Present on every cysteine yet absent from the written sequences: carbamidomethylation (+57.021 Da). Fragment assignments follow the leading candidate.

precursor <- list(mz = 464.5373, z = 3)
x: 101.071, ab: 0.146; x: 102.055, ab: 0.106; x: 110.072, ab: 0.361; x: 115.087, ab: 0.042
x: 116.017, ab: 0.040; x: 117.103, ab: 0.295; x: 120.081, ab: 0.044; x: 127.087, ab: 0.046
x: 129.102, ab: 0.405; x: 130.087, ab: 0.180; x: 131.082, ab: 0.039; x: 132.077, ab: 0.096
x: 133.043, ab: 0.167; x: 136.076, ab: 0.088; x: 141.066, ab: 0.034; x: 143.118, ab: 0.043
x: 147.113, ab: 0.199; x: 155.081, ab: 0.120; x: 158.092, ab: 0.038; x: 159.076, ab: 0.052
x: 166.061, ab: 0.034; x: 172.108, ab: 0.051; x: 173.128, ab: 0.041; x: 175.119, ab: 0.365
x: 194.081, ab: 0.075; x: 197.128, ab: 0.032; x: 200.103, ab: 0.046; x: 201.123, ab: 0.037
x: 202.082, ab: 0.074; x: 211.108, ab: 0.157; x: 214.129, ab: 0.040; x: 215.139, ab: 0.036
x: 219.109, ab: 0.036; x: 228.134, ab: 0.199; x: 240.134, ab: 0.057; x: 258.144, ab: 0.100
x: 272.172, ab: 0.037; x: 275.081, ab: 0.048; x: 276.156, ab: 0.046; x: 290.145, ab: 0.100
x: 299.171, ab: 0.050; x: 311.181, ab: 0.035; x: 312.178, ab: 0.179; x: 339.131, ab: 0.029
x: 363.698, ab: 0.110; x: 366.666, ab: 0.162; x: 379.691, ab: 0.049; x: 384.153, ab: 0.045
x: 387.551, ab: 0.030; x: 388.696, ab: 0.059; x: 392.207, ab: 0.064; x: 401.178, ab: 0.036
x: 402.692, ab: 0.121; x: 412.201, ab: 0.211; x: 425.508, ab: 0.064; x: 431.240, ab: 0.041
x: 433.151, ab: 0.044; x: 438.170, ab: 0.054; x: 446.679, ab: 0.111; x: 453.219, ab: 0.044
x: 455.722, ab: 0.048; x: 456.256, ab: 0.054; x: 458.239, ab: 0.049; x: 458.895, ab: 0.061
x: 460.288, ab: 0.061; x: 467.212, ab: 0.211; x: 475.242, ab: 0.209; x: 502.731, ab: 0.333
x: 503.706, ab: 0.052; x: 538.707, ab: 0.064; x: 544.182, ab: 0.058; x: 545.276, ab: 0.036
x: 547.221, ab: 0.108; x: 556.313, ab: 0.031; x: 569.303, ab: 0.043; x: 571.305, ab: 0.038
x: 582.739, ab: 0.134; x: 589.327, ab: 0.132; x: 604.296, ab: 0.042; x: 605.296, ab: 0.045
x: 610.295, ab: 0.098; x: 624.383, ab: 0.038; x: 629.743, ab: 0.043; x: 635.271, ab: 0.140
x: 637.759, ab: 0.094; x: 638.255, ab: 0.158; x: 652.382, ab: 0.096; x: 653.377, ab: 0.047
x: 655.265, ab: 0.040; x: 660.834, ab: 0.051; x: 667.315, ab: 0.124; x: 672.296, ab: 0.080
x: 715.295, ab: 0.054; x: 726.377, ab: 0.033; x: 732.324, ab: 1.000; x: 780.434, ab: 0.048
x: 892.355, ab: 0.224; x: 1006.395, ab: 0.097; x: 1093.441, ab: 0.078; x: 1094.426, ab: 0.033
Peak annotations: 732.324 (y5), 175.119 (y1), 110.072 (imm. H), 892.355 (y6), 475.242 (y3), 228.134 (b2), 312.178 (y2), 133.043 (imm. C(cam)), 366.666 (y5 2+), 638.255 (y10-NH3 2+), 211.108 (b2-NH3), 101.071 (imm. Q), 635.271 (y4), 582.739 (y9 2+), 446.679 (y6 2+), 547.221 (y8 2+), 1006.395 (y7), 637.759 (y10-H2O 2+), 136.076 (imm. Y), 1093.441 (y8), 202.082 (int SN), 538.707 (y8-NH3 2+), 715.295 (y5-NH3), 438.170 (y6-NH3 2+), 159.076 (int AS), 503.706 (y7 2+), 172.108 (int QA-CO), 299.171 (b3), 275.081 (int NC), 200.103 (int QA), 433.151 (int ASNC), 131.082 (int AS-CO), 158.092 (y1-NH3), 401.178 (int QASN), 141.066 (int AS-H2O)
Proposed peptides:
* VQASNCPCYHR | 99%
Elemental formula: C56H86N20O18S2; Precursor error: +2.2 ppm; Backbone bonds with an ion: 9 of 10; Protein: Mucin-5AC (MUC5AC, P98088); Taxon: Homo sapiens; Measured neutral mass: 1390.590 Da; Order taken from the database: V1-Q2

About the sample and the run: Taxon: Homo sapiens. Recorded for this sample: material: lung tissue; clinical group: lung adenocarcinoma tumor; method: nanoLC-MS/MS, Q Exactive Plus, data-dependent, label-free. Fragmentation method: HCD.